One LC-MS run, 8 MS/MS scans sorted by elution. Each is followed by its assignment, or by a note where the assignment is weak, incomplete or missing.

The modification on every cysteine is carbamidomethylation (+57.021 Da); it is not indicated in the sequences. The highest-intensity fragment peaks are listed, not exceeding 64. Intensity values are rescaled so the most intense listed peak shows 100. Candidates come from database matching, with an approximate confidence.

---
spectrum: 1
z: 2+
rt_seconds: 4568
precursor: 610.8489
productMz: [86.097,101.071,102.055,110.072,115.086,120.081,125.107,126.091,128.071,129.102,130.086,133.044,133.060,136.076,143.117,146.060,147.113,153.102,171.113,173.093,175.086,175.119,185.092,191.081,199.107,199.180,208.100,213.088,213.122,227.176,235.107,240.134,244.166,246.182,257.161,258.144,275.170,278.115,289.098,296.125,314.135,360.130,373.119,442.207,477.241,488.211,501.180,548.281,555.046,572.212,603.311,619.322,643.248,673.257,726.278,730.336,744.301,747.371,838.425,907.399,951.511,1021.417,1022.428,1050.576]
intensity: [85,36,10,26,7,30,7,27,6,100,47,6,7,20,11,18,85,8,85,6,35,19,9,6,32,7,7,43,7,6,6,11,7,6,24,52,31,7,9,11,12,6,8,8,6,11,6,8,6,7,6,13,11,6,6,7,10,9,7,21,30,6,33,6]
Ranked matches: not identified

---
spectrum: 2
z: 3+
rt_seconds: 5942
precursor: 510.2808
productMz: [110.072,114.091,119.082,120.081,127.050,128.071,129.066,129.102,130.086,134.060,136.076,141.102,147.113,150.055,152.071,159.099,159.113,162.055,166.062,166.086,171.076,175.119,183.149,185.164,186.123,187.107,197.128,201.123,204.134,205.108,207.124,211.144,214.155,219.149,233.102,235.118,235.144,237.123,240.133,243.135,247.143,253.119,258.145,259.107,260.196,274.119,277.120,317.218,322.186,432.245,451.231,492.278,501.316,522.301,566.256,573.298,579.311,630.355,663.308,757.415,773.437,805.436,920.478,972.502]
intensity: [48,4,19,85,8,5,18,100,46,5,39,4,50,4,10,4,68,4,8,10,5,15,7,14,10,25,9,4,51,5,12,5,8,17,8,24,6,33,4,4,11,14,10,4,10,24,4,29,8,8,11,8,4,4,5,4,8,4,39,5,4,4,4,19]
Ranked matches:
  SVLEKPLVPDEFR: 0.85
Backbone bonds with an ion: 6 of 12
Peak identities: 120.08 = imm. F | 159.11 = a2 | 175.12 = y1 | 187.11 = b2 | 322.19 = y2 | 451.23 = y3 | 566.26 = y4 | 663.31 = y5

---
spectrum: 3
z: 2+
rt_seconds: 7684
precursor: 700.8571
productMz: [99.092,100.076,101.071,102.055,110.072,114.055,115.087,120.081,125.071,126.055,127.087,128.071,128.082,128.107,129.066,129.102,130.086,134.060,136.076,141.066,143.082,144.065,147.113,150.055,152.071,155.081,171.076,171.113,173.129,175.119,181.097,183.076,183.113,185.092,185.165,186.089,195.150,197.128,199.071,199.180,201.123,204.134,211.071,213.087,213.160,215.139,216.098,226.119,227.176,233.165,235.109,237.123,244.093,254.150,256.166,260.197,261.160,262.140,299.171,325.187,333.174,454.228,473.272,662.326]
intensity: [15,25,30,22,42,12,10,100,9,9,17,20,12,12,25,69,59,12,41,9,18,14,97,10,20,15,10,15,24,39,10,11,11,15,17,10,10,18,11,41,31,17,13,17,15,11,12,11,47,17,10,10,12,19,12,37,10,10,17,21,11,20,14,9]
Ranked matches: none found

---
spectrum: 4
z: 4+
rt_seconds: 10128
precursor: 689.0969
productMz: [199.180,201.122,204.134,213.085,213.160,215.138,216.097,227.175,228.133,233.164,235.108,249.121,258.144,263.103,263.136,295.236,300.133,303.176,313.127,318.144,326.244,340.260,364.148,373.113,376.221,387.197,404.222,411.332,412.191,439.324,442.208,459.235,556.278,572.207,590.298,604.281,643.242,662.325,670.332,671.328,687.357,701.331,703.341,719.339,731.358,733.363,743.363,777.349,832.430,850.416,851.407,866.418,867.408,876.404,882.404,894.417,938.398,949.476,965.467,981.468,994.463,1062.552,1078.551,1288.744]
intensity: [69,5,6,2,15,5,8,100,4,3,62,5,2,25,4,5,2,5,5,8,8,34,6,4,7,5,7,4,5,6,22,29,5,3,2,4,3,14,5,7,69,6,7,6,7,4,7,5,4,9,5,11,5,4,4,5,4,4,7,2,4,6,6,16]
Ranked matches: unidentified

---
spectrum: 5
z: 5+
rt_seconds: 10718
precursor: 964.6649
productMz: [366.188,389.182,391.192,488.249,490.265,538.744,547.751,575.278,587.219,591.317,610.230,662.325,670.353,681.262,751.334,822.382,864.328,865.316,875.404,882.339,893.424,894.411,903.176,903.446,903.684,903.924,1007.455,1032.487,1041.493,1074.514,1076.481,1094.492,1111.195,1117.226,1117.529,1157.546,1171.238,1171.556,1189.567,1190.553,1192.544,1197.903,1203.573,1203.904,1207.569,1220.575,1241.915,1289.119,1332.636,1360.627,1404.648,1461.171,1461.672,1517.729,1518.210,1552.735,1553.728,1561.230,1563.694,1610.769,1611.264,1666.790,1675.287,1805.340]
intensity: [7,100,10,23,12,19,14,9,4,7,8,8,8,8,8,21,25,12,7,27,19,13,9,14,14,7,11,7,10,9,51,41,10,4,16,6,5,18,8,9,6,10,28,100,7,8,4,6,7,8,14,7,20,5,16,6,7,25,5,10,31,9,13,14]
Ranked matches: unassigned

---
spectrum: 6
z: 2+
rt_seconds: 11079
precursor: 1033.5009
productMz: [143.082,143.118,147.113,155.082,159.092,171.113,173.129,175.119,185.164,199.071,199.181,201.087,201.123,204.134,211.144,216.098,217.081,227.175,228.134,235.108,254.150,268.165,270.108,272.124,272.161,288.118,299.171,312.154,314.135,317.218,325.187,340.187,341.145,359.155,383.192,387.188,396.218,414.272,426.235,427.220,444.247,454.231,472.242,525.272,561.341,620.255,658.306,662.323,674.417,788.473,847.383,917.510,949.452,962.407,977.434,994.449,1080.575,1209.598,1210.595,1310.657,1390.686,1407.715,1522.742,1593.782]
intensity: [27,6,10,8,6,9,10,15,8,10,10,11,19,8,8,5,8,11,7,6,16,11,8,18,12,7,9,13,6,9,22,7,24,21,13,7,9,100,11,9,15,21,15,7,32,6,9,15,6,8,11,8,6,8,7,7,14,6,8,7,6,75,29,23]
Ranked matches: unknown
Seems to contain ions of: AAESLADPTEYENLFPGLK/2 at m/z 1033.02, with 143.08 = b2 | 147.11 = y1 | 272.12 = b3 | 317.22 = y3 | 359.16 = b4 | 414.27 = y4 | 472.24 = b5 | 561.34 = y5 | 658.31 = b7 | 917.51 = y8 | 1080.58 = y9 | 1310.66 = y11 | 1407.72 = y12 | 1522.74 = y13 | 1593.78 = y14

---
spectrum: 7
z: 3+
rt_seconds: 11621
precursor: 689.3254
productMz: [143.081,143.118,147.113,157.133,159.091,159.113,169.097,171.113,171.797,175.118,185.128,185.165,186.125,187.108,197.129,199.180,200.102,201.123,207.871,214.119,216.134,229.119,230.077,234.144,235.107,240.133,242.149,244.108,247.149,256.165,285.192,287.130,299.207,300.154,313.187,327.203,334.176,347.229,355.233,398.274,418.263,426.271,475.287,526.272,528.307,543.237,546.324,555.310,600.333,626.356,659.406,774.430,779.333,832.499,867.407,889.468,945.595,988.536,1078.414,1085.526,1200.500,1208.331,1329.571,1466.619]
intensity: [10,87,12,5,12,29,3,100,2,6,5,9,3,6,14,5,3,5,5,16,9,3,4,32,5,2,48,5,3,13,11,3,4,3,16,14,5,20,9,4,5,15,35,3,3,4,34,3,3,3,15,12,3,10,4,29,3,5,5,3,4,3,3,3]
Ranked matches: none found

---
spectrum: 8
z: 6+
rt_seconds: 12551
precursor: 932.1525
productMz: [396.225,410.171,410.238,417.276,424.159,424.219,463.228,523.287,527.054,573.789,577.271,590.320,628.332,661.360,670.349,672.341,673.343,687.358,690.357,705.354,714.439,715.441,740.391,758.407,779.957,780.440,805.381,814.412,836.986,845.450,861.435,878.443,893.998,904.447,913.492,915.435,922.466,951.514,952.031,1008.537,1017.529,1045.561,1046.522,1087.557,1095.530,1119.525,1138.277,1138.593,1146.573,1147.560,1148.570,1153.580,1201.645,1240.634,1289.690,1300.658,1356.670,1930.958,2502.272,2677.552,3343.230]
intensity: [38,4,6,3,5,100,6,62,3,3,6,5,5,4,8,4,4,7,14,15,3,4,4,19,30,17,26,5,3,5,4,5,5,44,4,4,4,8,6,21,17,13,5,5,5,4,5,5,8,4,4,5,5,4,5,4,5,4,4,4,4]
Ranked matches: no reliable match

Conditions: Derived from Taeniopygia guttata. Gonads dounced in RIPA buffer, 150 µg protein run on NuPAGE gel, 4 molecular-weight fractions per sample, in-gel trypsin digestion, StageTip desalting; EASY-nLC 1200 C18 215-min gradient, Q Exactive HF Top20 DDA, MaxQuant LFQ. The sample: run type: fraction series; extract: RIPA buffer protein extract, SDS-PAGE in-gel tryptic digest. The proteins were cleaved with trypsin. Frag. method: HCD.